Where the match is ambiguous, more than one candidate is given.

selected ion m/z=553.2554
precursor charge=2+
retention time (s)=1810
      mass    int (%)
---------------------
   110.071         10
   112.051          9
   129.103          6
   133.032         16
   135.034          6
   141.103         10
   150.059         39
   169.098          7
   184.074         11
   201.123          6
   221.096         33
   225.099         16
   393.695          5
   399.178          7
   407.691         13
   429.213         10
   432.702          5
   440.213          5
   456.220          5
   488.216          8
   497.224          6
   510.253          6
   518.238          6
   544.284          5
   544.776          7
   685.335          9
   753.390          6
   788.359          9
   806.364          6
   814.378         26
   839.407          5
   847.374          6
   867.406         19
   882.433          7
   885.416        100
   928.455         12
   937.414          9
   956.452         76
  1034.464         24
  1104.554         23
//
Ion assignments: 141.103 (a2), 150.059 (y1), 169.098 (b2), 221.096 (y2), 399.178 (b7-NH3(2+)), 407.691 (b7(2+)), 685.335 (b6), 788.359 (y7-H2O), 814.378 (b7), 867.406 (b8-H2O), 885.416 (b8), 928.455 (a9), 937.414 (y8), 956.452 (b9), 1034.464 (y9)
Peptide call: APMKEQEAAM
Match probability: 99%
Modified residues: none; Molecular formula: C45H76N12O16S2; Monoisotopic mass: 1104.4944 Da; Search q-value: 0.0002; Protein: PHD finger protein 3 (PHF3, Q92576); Protein's organism: Homo sapiens; Neutral mass: 1104.496 Da

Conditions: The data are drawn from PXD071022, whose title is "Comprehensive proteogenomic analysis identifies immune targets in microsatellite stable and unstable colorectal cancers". The sample originates from Homo sapiens. Sample details: material: primary tumor tissue (colon); clinical group: colorectal adenocarcinoma; extract: HLA class I peptides (W6/32 immunoprecipitation). Enzyme: none (no digestion step). Measurements were performed with Orbitrap Ascend as the instrument.